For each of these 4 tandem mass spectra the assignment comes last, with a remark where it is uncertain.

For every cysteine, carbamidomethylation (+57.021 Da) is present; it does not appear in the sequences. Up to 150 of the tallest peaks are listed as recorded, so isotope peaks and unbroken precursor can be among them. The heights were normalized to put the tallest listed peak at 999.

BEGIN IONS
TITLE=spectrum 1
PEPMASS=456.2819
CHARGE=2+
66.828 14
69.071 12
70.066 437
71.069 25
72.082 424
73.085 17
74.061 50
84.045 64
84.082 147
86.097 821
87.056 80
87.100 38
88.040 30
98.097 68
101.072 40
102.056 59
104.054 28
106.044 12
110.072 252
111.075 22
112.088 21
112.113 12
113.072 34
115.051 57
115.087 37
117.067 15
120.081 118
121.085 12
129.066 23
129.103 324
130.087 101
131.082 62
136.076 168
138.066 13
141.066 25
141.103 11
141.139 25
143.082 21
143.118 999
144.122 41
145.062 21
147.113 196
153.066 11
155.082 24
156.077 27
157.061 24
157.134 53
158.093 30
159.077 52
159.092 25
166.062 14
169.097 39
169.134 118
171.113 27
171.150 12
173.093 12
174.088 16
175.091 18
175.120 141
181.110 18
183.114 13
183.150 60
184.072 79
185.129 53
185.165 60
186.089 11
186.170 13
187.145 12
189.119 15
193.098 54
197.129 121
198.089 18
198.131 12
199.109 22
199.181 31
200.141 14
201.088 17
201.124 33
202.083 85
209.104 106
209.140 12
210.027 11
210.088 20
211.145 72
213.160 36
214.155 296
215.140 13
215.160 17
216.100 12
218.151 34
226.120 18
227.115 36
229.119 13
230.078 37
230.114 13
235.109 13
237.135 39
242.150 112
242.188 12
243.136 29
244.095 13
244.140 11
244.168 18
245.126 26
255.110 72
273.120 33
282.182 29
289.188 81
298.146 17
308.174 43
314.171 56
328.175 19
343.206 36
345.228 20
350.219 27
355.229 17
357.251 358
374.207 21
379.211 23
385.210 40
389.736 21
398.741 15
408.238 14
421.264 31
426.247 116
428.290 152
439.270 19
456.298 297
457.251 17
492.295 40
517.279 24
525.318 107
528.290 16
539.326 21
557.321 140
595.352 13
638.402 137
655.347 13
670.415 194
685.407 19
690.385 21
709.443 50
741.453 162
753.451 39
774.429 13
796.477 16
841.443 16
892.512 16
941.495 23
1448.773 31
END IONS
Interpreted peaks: none
Best hit: unassigned

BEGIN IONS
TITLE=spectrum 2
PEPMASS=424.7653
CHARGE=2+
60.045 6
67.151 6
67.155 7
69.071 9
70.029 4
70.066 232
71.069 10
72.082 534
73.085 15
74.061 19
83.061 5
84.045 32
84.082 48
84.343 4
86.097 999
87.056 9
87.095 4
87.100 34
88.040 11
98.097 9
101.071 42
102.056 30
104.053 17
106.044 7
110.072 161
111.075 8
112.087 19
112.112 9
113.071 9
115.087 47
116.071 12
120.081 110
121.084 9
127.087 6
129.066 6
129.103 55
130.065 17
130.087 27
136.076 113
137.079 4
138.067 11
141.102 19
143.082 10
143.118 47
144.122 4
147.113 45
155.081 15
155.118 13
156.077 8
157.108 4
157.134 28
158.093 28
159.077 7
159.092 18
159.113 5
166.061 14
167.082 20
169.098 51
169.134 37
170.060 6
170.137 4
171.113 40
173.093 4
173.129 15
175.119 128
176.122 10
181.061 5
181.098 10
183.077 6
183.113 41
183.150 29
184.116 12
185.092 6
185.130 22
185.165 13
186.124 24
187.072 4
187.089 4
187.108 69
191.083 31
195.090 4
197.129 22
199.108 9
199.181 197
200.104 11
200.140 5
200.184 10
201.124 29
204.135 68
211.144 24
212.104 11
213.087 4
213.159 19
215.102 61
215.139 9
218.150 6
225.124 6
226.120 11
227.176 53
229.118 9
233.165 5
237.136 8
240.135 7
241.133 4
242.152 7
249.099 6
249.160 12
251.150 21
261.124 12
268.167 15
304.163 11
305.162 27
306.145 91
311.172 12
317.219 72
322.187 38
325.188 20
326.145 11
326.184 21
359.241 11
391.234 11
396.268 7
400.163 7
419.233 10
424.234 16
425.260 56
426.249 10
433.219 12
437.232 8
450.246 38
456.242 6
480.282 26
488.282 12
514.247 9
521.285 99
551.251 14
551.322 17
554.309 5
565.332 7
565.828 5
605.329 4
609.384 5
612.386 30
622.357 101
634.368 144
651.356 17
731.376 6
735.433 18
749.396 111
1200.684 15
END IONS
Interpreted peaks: 147.113 y1 +K, 204.135 y2 +G, 317.219 y3 +L, 480.282 y4 +Y, 551.322 y5 +A, 622.357 y6 +A, 227.176 b2 +LL, 129.103 y1-H2O, 130.087 y1-NH3, 186.124 y2-H2O, 187.108 y2-NH3, 605.329 y6-NH3, 199.181 a2, 306.145 internal AAY, 419.233 internal LAAY, 84.082 imm(K-NH3), 86.097 imm(L/I), 136.076 imm(Y), 87.100 imm(L/I) isotope, 137.079 imm(Y) isotope, 200.184 a2 isotope
Best hit: LLAAYLGK
Certainty: high
Modifications: none | Order taken from the database: none

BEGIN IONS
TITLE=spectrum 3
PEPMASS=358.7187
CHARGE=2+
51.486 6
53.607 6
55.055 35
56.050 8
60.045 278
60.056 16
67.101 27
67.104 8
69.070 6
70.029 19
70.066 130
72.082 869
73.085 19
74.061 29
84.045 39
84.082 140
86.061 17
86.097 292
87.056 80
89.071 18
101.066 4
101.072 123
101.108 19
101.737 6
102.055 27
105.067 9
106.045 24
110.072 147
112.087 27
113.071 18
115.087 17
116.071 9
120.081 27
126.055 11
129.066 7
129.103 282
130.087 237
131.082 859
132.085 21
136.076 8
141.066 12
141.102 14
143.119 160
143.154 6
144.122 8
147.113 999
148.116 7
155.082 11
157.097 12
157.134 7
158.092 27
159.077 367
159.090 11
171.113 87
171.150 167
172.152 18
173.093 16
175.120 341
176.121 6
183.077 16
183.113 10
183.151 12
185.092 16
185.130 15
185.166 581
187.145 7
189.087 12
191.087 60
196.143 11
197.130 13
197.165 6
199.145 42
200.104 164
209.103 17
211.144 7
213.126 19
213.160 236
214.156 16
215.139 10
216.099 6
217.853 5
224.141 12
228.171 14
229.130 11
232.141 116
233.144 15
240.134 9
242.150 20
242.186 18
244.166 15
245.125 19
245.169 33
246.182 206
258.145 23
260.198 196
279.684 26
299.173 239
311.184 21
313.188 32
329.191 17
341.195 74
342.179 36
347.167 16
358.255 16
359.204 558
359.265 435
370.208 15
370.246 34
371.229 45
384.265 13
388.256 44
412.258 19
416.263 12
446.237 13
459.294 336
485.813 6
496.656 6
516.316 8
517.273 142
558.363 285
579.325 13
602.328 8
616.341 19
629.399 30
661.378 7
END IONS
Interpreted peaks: 147.113 y1 +K, 260.198 y2 +I, 388.256 y3 +Q, 459.294 y4 +A, 558.363 y5 +V, 279.684 y5++, 629.399 y6 +A, 159.077 b2 +SA, 258.145 b3 +V, 129.103 y1-H2O, 130.087 y1-NH3, 242.186 y2-H2O, 370.246 y3-H2O, 371.229 y3-NH3, 141.066 b2-H2O, 240.134 b3-H2O, 60.045 a1, 131.082 a2, 143.119 internal AV-CO, 171.113 internal AV, 200.104 internal AQ, 214.156 internal QI-CO, 242.150 internal QI, 299.173 internal VAQ, 313.188 internal AQI, 370.208 internal AVAQ, 412.258 internal VAQI, 72.082 imm(V), 84.045 imm(Q-NH3), 84.082 imm(K-NH3), 86.097 imm(L/I), 101.072 imm(Q), 101.108 imm(K), 73.085 imm(V) isotope, 132.085 a2 isotope, 144.122 internal AV-CO isotope, 148.116 y1 isotope
Best hit: SAVAQIK
Certainty: fairly high
Modifications: none | Order taken from the database: none

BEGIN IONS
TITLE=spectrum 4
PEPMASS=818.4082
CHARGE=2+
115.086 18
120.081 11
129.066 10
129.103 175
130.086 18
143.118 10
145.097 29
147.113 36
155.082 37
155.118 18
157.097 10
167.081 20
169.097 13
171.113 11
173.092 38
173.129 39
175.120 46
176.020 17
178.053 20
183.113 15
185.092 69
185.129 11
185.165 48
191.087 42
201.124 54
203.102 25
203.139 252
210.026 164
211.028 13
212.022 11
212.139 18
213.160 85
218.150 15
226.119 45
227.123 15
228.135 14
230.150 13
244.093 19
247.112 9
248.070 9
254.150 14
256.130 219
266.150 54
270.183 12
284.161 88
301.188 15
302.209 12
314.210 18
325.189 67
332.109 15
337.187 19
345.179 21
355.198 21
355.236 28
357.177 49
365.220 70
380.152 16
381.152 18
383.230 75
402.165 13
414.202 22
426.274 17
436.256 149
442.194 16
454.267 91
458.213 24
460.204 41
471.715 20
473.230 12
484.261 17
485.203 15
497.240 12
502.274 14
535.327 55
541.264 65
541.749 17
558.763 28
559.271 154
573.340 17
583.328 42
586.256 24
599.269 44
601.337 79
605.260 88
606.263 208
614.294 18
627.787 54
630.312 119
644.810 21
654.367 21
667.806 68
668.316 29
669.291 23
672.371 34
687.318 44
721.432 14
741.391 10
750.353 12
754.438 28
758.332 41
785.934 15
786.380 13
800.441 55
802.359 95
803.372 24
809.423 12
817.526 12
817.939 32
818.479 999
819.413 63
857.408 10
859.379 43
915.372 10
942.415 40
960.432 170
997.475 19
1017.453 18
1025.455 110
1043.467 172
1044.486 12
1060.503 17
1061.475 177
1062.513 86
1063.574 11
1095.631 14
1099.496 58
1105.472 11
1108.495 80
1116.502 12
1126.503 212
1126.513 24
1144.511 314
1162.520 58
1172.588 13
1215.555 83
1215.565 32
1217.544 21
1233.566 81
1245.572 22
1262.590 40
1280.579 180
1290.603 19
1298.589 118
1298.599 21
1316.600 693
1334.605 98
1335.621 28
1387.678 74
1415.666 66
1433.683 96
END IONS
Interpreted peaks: none
Best hit: unknown

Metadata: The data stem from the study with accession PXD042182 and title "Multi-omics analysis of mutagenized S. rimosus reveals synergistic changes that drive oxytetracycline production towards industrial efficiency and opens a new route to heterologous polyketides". Species of origin: Streptomyces rimosus subsp. rimosus. Peptides were generated by digestion with trypsin. For these measurements the instrument was Q Exactive HF. Multiply charged fragments may be listed at their singly charged m/z, since the data were charge-deconvoluted.